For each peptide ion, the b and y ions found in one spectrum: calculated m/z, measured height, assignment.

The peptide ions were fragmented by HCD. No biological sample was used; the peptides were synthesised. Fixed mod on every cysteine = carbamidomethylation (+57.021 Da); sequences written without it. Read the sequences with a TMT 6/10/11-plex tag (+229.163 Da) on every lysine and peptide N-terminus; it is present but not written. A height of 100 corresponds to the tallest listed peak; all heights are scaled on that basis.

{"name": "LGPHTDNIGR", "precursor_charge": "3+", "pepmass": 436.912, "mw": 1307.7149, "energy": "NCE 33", "mz_values": [175.119, 232.140, 317.697, 343.254, 345.224, 368.221, 400.276, 406.704, 425.735, 459.267, 482.756, 483.741, 497.328, 567.809, 574.294, 634.387, 675.342, 812.401], "intensity_values": [11, 7, 14, 7, 13, 8, 100, 2, 8, 31, 5, 2, 24, 3, 25, 4, 46, 7], "ann": ["y1", "y2", "b4 2+", "b1", "y3", "b5 2+", "b2", "y7 2+", "b6 2+", "y4", "b7 2+", "y9 2+", "b3", "b9 2+", "y5", "b4", "y6", "y7"]}

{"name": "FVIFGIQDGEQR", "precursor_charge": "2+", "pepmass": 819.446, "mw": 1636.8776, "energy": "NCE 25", "mz_values": [175.119, 303.178, 377.239, 432.220, 476.307, 489.242, 589.391, 732.327, 736.460, 793.481, 902.433, 906.565, 1034.624, 1049.501, 1149.651, 1162.585, 1261.654, 1335.715], "intensity_values": [16, 47, 40, 1, 43, 100, 38, 6, 21, 12, 17, 12, 4, 17, 29, 11, 10, 8], "ann": ["y1", "y2", "b1", "y3", "b2", "y4", "b3", "y6", "b4", "b5", "y8", "b6", "b7", "y9", "b8", "y10", "y11", "b10"]}

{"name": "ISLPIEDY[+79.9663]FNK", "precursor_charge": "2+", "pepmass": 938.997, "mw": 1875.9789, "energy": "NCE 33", "mz_values": [343.254, 376.276, 430.286, 490.319, 543.370, 637.387, 640.423, 667.815, 724.357, 753.507, 880.417, 882.550, 995.444, 997.577, 1124.486, 1240.606, 1334.623, 1387.675, 1447.707, 1501.718, 1534.739], "intensity_values": [65, 28, 79, 15, 100, 8, 5, 7, 2, 11, 21, 8, 11, 15, 3, 2, 37, 1, 4, 2, 10], "ann": ["b1", "y1", "b2", "y2", "b3", "y3", "b4", "y8 2+", "y9 2+", "b5", "y4", "b6", "y5", "b7", "y6", "b8", "y8", "b9", "y9", "b10", "y10"]}

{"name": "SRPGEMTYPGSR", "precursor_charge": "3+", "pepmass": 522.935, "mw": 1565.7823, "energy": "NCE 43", "mz_values": [175.119, 208.616, 237.155, 262.151, 314.192, 317.202, 319.172, 378.714, 416.225, 444.234, 494.758, 547.750, 576.289, 579.289, 624.816, 653.327, 680.336, 696.843, 756.420, 811.377, 988.508, 997.441, 1094.494, 1151.572], "intensity_values": [85, 14, 20, 6, 4, 6, 10, 28, 100, 11, 47, 4, 48, 25, 4, 15, 35, 7, 6, 21, 10, 9, 21, 4], "ann": ["y1", "y4 2+", "b2 2+", "y2", "b4 2+", "b1", "y3", "b5 2+", "y4", "b6 2+", "b7 2+", "y10 2+", "b8 2+", "y5", "b9 2+", "b10 2+", "y6", "b11 2+", "b5", "y7", "b7", "y9", "y10", "b8"]}

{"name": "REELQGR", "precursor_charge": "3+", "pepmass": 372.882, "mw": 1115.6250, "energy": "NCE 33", "mz_values": [175.119, 193.639, 232.140, 237.145, 258.161, 322.682, 360.199, 379.224, 443.253, 471.764, 473.283, 602.326, 731.368], "intensity_values": [54, 26, 72, 9, 16, 88, 100, 25, 53, 64, 53, 28, 16], "ann": ["y1", "b1 2+", "y2", "y4 2+", "b2 2+", "b3 2+", "y3", "b4 2+", "b5 2+", "b6 2+", "y4", "y5", "y6"]}